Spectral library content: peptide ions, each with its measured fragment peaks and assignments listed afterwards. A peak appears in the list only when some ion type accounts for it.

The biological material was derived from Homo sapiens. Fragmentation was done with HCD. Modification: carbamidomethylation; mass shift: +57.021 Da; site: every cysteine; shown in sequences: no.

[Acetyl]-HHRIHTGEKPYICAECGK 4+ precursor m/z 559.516
110.072[8] "imm(H)";
129.103[5] "y1-H2O";
133.043[17] "imm(C(cam))";
136.076[12] "imm(Y)";
204.080[3] "internal-CA-CO";
204.135[5] "y2";
232.076[5] "internal-CA";
233.129[25] "internal-PY-CO";
239.114[5] "internal-HT";
251.151[21] "internal-IH";
261.124[10] "internal-PY";
352.199[5] "internal-IHT";
361.118[5] "internal-CAE";
362.641[17] "y6++";
364.165[17] "y3";
419.184[5] "y7++";
475.197[8] "y4-H2O";
493.208[17] "y4";
521.150[3] "internal-CAEC";
549.242[11] "y9++";
564.246[47] "y5";
707.250[7] "y6-NH3";
723.380[5] "b5";
724.277[100] "y6";
837.361[22] "y7";
881.449[6] "b7";
1000.421[7] "y8";
1097.477[3] "y9"
Estimated probability: 90%

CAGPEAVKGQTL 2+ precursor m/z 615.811
86.097[28] "imm(L/I)";
101.071[7] "imm(Q)";
102.055[3] "imm(E)";
127.086[12] "internal-GP-CO";
129.066[3] "internal-AG";
132.102[11] "y1";
133.043[30] "a1";
155.081[13] "internal-GP";
186.087[4] "internal-GQ";
199.107[4] "internal-PE-CO";
204.079[100] "a2";
227.101[12] "internal-PE";
232.074[40] "b2";
233.149[18] "y2";
284.125[7] "internal-GPE";
289.096[43] "b3";
298.138[17] "internal-PEA";
355.161[13] "internal-AGPE";
415.227[8] "internal-KGQT";
471.765[10] "y9++";
525.303[3] "internal-PEAVK";
529.295[4] "y5-NH3";
546.323[33] "y5";
568.220[3] "b6-H2O";
582.324[6] "internal-PEAVKG";
645.387[15] "y6";
716.429[17] "y7";
827.459[7] "y8-H2O";
845.465[4] "y8";
942.528[13] "y9";
999.546[23] "y10"
Estimated probability: 99%

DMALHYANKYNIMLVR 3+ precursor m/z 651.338
110.072[58] "imm(H)";
136.076[53] "imm(Y)";
175.120[49] "y1";
219.081[64] "a2";
247.076[81] "b2";
318.112[56] "b3";
518.313[93] "y4";
568.258[12] "b5";
631.399[49] "y5";
692.876[42] "y11++";
745.440[100] "y6";
761.403[80] "y12++";
853.468[27] "y14++";
908.506[52] "y7"
Estimated probability: 99%